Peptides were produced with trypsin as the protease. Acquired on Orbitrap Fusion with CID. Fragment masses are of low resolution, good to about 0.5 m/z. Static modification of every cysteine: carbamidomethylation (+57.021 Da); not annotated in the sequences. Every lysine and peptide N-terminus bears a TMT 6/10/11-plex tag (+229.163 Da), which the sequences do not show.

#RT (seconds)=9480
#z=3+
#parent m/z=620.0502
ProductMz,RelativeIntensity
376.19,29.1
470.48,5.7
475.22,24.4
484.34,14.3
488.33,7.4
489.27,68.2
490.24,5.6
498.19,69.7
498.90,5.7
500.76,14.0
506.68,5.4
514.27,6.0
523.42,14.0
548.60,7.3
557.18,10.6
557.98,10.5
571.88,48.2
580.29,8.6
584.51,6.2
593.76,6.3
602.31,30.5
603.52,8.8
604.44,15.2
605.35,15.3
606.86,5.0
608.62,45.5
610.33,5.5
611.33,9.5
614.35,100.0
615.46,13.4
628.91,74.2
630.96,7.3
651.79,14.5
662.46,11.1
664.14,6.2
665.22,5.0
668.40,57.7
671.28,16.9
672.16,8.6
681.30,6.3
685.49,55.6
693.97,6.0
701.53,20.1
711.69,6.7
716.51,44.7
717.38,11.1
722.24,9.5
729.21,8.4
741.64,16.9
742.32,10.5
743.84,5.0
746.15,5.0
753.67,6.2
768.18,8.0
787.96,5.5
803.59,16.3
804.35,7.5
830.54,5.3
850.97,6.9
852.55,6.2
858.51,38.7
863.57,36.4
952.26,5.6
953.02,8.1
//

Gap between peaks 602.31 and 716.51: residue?
Delta = 114.20; match: asparagine (N) (residue mass 114.04).

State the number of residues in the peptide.
A total of 12 residues.

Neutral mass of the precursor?
Take the m/z, subtract 1.00728, multiply what remains by 3, and you get 1857.129 Da.

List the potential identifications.
#1 LLTPGFHFNILK | 0.99

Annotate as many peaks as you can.
precursor-H2O(3+) (614.35); b(9)(2+) (628.91); b(7)(2+) (498.19); y(2) (489.27); b(10)(2+) (685.49); b(8)(2+) (571.88); y(4) (716.51); b(6) (858.51); y(5) (863.57); y(3) (602.31); y(1) (376.19); y(9)(2+) (651.79); y(6)(2+) (500.76); y(4)+i (717.38); b(3) (557.18); b(11)(2+) (742.32); y(2)+i (490.24)

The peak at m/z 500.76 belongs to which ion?
m/z 500.76 is due to y(6)(2+), that is, the last 6 residues (HFNILK), charge 2+.

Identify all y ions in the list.
y1, y2, y3, y4, y5, y6 and y9.